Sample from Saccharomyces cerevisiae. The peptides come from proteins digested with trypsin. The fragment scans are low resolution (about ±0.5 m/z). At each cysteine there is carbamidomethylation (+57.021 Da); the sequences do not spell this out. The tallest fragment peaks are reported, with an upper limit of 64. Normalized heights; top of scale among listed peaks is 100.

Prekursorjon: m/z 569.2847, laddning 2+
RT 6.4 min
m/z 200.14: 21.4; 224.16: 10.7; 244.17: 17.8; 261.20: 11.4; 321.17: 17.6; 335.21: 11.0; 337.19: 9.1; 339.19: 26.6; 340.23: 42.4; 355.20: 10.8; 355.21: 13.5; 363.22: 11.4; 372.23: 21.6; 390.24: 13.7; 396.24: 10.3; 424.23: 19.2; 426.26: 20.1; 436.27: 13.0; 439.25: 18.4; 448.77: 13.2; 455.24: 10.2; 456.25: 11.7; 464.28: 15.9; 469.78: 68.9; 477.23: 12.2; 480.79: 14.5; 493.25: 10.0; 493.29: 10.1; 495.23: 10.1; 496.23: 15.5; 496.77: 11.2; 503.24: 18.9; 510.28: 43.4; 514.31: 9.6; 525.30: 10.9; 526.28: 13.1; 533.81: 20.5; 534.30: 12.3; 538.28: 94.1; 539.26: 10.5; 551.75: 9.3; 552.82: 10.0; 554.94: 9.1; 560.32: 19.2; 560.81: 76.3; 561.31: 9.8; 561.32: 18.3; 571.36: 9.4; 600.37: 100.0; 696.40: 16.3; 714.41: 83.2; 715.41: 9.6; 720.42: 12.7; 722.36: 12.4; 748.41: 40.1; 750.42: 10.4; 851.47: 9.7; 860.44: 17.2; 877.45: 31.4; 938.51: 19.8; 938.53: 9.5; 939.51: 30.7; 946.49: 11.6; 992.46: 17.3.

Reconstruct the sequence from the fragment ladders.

Charge 2+ and m/z 569.2847 put the neutral mass of the precursor at 1136.555 Da.

y series | from C-terminus | start H2O + H+ (19.018):
y2 261.20: +242.18 = possibly E + L/I, or K/Q + N (order not shown)
y3 390.24: +129.04 = E
y4 503.24: +113.00 = L/I
y5 600.37: +97.13 = P
y6 714.41: +114.04 = N
y7 851.47: +137.06 = H
y8 938.51: +87.04 = S
Subtracting the last y ion from MH+: 199.05 = possibly A + K/Q (order not shown)

From the N-terminus, the b series, with one proton (1.007) as its origin:
b2 200.14: +199.13 = possibly A + K/Q (order not shown)
b4 424.23: +224.09 = possibly H + S (order not shown)
b5 538.28: +114.05 = N
b7 748.41: +210.13 = possibly L/I + P (order not shown)
b8 877.45: +129.04 = E
End of the b ladder to MH+ - H2O: 242.10 = possibly E + L/I, or K/Q + N (order not shown)

Sequence with mass gaps: [199.13]SHNPLE[242.18]. Any L could be I.

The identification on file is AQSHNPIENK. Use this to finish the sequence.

- AQ: calculated 199.096, observed 199.13
- NK: calculated 242.138, observed 242.18
Its calculated mass is 1136.557 Da, and the precursor gives 1136.555.

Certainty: very high, 99%
Annotated peaks: 200.14 -> b2 | 244.17 -> y2-NH3 | 261.20 -> y2 | 372.23 -> y3-H2O | 390.24 -> y3 | 396.24 -> a4 | 424.23 -> b4 | 426.26 -> y7^2+ | 469.78 -> y8^2+ | 503.24 -> y4 | 533.81 -> y9^2+ | 538.28 -> b5 | 539.26 -> b5 iso1 | 560.32 -> p-H2O^2+ | 600.37 -> y5 | 696.40 -> y6-H2O | 714.41 -> y6 | 715.41 -> y6 iso1 | 748.41 -> b7 | 851.47 -> y7 | 860.44 -> b8-NH3 | 877.45 -> b8 | 938.51 -> y8